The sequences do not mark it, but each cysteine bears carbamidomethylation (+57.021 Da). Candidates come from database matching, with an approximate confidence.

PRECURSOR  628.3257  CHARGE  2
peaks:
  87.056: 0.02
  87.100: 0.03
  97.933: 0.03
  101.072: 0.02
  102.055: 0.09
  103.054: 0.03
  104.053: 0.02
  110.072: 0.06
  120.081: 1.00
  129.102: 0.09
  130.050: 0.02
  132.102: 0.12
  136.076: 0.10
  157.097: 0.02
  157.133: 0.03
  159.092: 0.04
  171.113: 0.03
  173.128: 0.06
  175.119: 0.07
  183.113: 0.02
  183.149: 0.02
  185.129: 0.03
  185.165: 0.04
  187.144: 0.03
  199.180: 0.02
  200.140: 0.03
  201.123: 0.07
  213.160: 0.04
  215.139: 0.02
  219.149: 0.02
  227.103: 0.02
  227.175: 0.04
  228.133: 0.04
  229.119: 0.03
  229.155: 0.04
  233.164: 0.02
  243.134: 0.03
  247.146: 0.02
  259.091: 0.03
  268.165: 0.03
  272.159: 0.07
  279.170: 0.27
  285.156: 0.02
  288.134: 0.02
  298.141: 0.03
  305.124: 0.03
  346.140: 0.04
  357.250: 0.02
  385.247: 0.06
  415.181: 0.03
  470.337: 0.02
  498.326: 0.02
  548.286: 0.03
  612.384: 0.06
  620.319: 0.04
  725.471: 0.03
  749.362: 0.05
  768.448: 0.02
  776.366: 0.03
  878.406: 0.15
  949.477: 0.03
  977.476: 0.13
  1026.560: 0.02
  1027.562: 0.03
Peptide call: KACFLEEVFL (prob. 99%)
Elemental formula: C59H90N12O16S
Monoisotopic mass: 1254.6318 Da
Error: +4.0 ppm
Share of listed intensity explained: 57%
Bonds covered: 6 of 9
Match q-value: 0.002
From protein: Integrin alpha-2 domain-containing protein (NEMVEDRAFT_v1g238305, A7RHH6)
Location: 588-597
Protein's organism: Nematostella vectensis
Cleavage: one end was not made by the enzyme
Annotation:
102.06  imm. E
120.08  imm. F
132.10  y1
183.11  b2-NH3
200.14  b2
201.12  int. EV-CO
215.14  int. LE-CO
219.15  int. VF-CO
229.12  int. EV
243.13  int. LE
247.15  int. VF
259.09  int. EE
279.17  y2
620.32  b5
749.36  b6
878.41  b7
949.48  a8
977.48  b8

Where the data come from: Organism: Nematostella vectensis. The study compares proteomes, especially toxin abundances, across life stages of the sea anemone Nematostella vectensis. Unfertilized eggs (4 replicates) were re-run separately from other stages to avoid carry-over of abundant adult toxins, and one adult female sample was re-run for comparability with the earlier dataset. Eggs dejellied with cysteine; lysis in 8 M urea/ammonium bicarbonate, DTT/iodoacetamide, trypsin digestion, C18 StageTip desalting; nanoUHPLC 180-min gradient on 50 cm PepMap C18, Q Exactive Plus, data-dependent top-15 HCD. Proteolysis: trypsin. Fragmentation mode: HCD.